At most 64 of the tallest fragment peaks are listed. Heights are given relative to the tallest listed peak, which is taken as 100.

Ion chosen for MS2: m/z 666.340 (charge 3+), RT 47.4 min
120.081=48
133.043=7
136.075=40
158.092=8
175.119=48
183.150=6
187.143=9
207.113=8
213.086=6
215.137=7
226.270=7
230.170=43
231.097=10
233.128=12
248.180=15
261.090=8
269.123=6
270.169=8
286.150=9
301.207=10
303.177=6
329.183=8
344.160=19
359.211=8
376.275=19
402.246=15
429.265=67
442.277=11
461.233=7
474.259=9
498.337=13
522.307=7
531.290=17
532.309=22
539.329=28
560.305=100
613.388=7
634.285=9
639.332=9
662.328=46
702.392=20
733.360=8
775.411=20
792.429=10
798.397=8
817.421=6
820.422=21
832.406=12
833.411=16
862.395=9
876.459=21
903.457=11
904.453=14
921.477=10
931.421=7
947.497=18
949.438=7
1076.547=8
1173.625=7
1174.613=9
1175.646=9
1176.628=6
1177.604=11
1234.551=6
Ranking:
#1 (tmt)-AQMPYTEATIMEVQR (0.99)
Mods: a TMT 6/10/11-plex tag on the N-terminus
Matched intensity: 58%
Backbone bonds with an ion: 13 of 14
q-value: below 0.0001
Species: Homo sapiens
Stretches of unproven order: P4-Y5
Ion assignments: 136.075: Y immonium, 158.092: y1-NH3, 175.119: y1, 187.143: TI-CO internal, 213.086: TE-H2O internal, 215.137: TI internal, 230.170: cleaved tag, 231.097: TE internal, 261.090: ME internal, 286.150: y2-NH3, 301.207: b1, 303.177: y2, 402.246: y3, 429.265: b2, 531.290: y4, 532.309: a3, 560.305: b3, 662.328: y5, 775.411: y6, 792.429: a5, 820.422: b5, 876.459: y7, 903.457: b6-H2O, 921.477: b6, 947.497: y8, 1076.547: y9

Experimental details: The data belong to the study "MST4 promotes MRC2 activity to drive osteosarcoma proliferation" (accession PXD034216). Organism(s): Homo sapiens. Sample conditions: strain: SaOS-2; material: osteosarcoma cells; tmt mix: MST4 overexpression and empty vector control, three replicates each. enzyme=trypsin. Instrument = Orbitrap Fusion; fragmentation = HCD.